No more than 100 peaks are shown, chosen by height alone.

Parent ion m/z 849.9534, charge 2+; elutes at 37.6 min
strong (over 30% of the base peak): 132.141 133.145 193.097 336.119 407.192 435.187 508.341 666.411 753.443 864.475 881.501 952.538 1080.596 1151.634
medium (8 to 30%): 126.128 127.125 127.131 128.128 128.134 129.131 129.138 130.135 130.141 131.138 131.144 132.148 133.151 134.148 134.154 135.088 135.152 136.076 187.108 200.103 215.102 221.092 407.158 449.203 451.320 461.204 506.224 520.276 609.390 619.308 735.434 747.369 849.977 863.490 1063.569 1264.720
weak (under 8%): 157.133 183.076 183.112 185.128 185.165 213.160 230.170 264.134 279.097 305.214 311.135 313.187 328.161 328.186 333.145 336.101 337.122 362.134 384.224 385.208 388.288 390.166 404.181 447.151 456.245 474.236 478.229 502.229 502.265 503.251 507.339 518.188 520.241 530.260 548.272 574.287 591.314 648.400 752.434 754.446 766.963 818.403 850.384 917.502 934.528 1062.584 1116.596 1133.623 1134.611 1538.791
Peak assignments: 126.128 tag reporter, 127.125 tag reporter, 127.131 tag reporter, 128.128 tag reporter, 128.134 tag reporter, 129.131 tag reporter, 129.138 tag reporter, 130.135 tag reporter, 130.141 tag reporter, 131.138 tag reporter, 131.144 tag reporter, 132.141 tag reporter, 132.148 tag reporter, 133.145 tag reporter, 133.151 tag reporter, 134.148 tag reporter, 134.154 tag reporter, 135.152 tag reporter, 136.076 immonium Y, 157.133 internal-IA-28, 185.128 internal-IA, 185.165 internal-VI-28, 187.108 internal-DV-28, 193.097 a2, 200.103 internal-AQ, 213.160 internal-VI, 215.102 internal-DV, 221.092 b2, 279.097 internal-YD, 305.214 intact tag, 313.187 internal-IAQ, 328.161 internal-QAQ, 328.186 internal-DVI, 336.119 b3, 337.122 b3 isotope, 384.224 internal-IAQA, 407.192 a4, 435.187 b4, 451.320 y1, 508.341 y2, 520.276 a5, 530.260 b5-18, 548.272 b5, 591.314 a6, 609.390 y3, 619.308 b6, 648.400 y4-18, 666.411 y4, 735.434 y5-18, 747.369 b7, 753.443 y5, 754.446 y5 isotope, 818.403 b8, 863.490 y6-18, 864.475 y6-17, 881.501 y6, 934.528 y7-18, 952.538 y7, 1062.584 y8-18, 1063.569 y8-17, 1080.596 y8, 1133.623 y9-18, 1134.611 y9-17, 1151.634 y9, 1264.720 y10
Interpretation: GYDVIAQAQSGTGK[TMTpro] 99%
Elemental formula: C67[13C]7H120N18[15N]2O25
Intensity explained: 87%
Cleavages seen: 12 of 13
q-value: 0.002
Neutral mass: 1697.892 Da
Residues whose order the peaks leave open: G1-Y2

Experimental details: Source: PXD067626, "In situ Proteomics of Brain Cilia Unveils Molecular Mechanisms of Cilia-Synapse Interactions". The sample under study is from Mus musculus. Sample details: extract: streptavidin-enriched biotinylated proteins; fraction: fraction 5. Proteins were digested with trypsin. Fragmented by HCD.